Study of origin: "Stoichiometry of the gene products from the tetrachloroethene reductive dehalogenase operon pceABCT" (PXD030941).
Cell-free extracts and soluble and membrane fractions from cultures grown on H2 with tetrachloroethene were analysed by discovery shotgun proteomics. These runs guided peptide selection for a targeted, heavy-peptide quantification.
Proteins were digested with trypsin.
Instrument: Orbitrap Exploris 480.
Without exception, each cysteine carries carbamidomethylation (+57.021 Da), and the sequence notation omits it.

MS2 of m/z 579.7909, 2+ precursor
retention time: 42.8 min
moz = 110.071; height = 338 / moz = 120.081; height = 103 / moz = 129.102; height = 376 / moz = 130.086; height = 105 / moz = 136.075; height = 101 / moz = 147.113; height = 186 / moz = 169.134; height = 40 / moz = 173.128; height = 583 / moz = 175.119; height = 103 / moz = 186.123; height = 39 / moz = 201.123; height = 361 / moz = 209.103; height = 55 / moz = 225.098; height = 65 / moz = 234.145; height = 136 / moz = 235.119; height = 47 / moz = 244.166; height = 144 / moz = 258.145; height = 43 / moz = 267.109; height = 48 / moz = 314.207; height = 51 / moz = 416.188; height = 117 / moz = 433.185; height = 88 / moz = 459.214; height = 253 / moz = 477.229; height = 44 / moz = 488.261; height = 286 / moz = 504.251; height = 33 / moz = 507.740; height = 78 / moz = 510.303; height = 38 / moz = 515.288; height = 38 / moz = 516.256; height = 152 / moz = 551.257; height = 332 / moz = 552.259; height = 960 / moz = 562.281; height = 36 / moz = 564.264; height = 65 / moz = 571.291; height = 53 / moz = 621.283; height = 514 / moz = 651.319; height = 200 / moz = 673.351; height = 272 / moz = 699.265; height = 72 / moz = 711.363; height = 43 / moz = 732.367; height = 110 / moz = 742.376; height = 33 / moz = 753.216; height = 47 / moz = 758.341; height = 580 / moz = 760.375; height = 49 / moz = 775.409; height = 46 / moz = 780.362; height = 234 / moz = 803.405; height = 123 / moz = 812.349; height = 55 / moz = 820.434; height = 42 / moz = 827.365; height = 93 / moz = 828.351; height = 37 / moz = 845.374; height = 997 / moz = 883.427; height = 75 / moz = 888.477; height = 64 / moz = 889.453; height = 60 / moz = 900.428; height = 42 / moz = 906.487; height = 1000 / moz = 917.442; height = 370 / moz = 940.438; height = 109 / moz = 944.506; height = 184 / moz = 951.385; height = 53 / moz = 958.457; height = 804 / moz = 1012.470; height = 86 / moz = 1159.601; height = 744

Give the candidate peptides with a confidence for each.
  SIISHGSSNEK, 99%

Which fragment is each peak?
147.113 -> y1 +K, 477.229 -> y4 +SNE, 564.264 -> y5 +S, 621.283 -> y6 +G, 758.341 -> y7 +H, 845.374 -> y8 +S, 958.457 -> y9 +I, 201.123 -> b2 +SI, 314.207 -> b3 +I, 883.427 -> b9, 1012.470 -> b10 +E, 129.102 -> y1-18, 130.086 -> y1-17, 258.145 -> y2-18, 827.365 -> y8-18, 828.351 -> y8-17, 173.128 -> a2, 225.098 -> int. SH, 110.071 -> Imm-H

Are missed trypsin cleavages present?
Zero.

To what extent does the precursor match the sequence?
The theoretical m/z is 579.7911, which gives an error of -0.4 ppm.